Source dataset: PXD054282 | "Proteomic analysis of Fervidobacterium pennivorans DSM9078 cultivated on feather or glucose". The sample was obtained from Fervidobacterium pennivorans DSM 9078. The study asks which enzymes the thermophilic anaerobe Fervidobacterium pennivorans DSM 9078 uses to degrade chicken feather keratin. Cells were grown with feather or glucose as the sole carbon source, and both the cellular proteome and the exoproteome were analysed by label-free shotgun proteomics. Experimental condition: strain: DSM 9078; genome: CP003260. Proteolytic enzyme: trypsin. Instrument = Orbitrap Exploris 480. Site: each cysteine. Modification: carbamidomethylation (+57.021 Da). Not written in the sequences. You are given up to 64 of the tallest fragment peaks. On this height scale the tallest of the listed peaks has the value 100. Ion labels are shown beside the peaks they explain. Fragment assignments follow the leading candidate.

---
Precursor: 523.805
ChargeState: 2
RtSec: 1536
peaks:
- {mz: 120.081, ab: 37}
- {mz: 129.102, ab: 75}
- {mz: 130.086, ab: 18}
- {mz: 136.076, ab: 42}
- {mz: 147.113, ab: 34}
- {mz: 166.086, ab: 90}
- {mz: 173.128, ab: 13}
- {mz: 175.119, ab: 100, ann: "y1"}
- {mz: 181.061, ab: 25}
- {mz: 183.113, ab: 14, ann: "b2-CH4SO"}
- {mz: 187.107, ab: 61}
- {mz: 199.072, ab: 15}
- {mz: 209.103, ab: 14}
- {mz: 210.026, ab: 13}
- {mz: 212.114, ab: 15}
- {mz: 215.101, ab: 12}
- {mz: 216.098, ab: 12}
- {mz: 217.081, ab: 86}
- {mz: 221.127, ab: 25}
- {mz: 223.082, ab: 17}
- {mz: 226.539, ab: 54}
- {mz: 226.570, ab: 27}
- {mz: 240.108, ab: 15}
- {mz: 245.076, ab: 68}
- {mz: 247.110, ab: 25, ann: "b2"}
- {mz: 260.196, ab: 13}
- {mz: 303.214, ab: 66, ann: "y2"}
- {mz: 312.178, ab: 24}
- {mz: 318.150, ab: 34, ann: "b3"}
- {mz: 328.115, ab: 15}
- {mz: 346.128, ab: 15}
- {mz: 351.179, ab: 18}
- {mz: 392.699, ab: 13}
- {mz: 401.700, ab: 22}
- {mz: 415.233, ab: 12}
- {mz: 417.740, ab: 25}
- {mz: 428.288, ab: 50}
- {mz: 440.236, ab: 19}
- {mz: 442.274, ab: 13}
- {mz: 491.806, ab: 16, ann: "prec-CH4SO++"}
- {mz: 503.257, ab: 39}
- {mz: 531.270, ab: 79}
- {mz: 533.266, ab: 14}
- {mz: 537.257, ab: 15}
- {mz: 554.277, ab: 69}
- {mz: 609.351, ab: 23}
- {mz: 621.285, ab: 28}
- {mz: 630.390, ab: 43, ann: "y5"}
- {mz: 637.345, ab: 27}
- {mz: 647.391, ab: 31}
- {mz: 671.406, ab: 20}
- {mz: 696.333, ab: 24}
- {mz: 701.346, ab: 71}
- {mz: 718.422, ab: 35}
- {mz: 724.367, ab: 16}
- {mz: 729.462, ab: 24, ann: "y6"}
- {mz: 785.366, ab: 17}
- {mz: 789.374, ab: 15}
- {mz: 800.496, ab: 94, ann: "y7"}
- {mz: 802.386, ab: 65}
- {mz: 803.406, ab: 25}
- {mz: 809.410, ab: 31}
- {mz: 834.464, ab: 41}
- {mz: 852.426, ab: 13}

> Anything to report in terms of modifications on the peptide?
Yes, it carries oxidation on M2.

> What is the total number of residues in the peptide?
Length: 9 residues.

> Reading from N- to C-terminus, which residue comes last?
Arginine, written R.

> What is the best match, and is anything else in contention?
VM(+15.99)AVLVDKR
Confidence in the match: 99%

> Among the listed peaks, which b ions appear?
b2 and b3.